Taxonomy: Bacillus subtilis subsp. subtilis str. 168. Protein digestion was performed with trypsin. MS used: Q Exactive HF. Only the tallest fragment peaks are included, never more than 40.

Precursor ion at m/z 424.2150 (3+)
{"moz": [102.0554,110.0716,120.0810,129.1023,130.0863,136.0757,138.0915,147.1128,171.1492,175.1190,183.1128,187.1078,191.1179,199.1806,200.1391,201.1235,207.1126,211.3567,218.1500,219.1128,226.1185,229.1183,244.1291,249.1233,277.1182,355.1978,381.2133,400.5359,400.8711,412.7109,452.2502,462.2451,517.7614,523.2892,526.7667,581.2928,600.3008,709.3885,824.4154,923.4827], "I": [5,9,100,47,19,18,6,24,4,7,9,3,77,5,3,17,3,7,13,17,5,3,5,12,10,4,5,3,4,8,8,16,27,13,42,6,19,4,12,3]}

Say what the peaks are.
147.1128 y(1) +K; 218.1500 y(2) +A; 381.2133 y(3) +Y; 452.2502 y(4) +A; 581.2928 y(5) +E; 709.3885 y(6) +K; 355.1978 y(6) 2+; 824.4154 y(7) +D; 412.7109 y(7) 2+; 923.4827 y(8) +V; 462.2451 y(8) 2+; 526.7667 y(9) 2+ +E; 600.3008 y(10) 2+ +F; 400.5359 y(10) 3+; 219.1128 b(2) +AF; 129.1023 y(1)-H2O; 130.0863 y(1)-NH3; 200.1391 y(2)-H2O; 201.1235 y(2)-NH3; 517.7614 y(9)-H2O 2+; 191.1179 a(2); 229.1183 int EV; 244.1291 int DK; 249.1233 int FE-CO; 277.1182 int FE; 102.0554 imm E; 120.0810 imm F; 136.0757 imm Y; 400.8711 y(10) 3+ M+1

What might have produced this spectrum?
- AFEVDKEAYAK - 99%